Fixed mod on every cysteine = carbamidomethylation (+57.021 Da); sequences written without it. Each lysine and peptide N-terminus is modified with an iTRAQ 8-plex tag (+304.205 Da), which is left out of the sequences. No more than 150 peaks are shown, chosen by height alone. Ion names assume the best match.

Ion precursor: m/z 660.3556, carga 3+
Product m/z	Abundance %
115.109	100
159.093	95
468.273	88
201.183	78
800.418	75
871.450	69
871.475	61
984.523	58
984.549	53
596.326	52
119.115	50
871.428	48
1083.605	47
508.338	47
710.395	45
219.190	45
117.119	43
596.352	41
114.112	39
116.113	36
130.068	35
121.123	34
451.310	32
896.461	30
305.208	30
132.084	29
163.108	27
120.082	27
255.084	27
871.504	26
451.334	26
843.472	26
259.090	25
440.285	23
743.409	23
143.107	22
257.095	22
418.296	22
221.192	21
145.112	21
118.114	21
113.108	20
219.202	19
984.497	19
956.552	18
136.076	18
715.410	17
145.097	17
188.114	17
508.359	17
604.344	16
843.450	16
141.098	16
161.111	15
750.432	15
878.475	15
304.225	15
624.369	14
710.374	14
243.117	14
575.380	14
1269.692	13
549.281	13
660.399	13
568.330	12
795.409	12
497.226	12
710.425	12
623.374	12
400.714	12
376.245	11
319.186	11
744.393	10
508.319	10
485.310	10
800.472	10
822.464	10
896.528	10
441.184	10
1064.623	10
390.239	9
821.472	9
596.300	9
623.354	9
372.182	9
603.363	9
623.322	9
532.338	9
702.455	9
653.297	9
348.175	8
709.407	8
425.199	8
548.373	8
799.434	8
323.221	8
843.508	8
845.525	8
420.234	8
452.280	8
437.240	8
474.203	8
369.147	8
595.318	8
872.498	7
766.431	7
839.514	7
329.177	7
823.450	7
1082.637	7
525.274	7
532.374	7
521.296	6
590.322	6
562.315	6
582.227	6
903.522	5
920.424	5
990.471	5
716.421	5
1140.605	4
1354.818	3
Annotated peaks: 451.310 y1, 508.338 y2, 623.374 y3, 710.395 y4, 896.461 y5, 590.322 y8²⁺, 468.273 b1, 596.326 b2, 743.409 b3, 800.418 b4, 871.450 b5, 984.549 b6, 1083.605 b7, 1269.692 b8, 878.475 y5-H2O, 440.285 a1, 568.330 a2, 715.410 a3, 136.076 immonium Y, 159.093 immonium W, 305.208 whole tag, 113.108 reporter, 114.112 reporter, 115.109 reporter, 116.113 reporter, 117.119 reporter, 118.114 reporter, 119.115 reporter, 121.123 reporter
Peptide call: YQFGALVWSDGK
Probability correct: 0.99
Elemental formula: C79[13C]14H139N21[15N]2O24; Monoisotopic mass: 1978.0774 Da; Share of listed intensity explained: 45%; Backbone bonds with an ion: 11 of 11; Protein: non-specific serine/threonine protein kinase (Ahy_B04g073476, A0A444ZQI3); Precursor neutral mass: 1978.045 Da; Order taken from the database: none

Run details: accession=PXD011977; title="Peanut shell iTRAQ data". organism=Arachis hypogaea. Experimental condition: run type: fraction series; material: shell; extract: high-pH reversed-phase peptide fraction; itraq channels: mixed treatment conditions. Digested with trypsin. The measurements were made on TripleTOF 5600.